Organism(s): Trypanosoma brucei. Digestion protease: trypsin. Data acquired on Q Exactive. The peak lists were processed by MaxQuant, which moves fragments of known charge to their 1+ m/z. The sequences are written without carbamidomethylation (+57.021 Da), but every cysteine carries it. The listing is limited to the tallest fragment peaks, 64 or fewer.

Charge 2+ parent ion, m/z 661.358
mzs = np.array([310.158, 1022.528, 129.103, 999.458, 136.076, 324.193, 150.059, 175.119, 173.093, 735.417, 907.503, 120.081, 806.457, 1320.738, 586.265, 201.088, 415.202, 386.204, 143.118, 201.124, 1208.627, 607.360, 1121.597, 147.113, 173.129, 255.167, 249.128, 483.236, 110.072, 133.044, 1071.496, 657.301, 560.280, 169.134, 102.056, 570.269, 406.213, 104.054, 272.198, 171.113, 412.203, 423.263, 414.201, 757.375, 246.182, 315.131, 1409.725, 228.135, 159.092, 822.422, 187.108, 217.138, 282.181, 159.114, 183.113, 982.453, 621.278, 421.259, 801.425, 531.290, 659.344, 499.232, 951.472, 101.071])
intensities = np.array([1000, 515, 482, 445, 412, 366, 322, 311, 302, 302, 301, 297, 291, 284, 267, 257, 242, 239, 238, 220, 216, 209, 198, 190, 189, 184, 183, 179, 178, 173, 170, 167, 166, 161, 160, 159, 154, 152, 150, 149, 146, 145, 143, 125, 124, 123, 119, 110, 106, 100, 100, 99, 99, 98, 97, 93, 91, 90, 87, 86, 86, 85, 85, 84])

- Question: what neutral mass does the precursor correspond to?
  The calculation (m/z − 1.00728) × 2 returns 1320.701 Da.

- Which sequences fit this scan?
  ISVDTAQSVFVR, 0.99

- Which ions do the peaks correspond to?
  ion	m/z
y1 +R	175.119
y3 +FV	421.259
y5 +SV	607.360
y6 +Q	735.417
y7 +A	806.457
y8 +T	907.503
y9 +D	1022.528
y10 +V	1121.597
y11 +S	1208.627
b2 +IS	201.124
b2-18	183.113
b3-18	282.181
a2	173.129
a3	272.198
internal AQSV	386.204
Q immonium	101.071
F immonium	120.081

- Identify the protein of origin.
  Cilia- and flagella-associated protein 43 (CFAP43, Q580P9), residues 292 to 303 (shared; other genes: 1).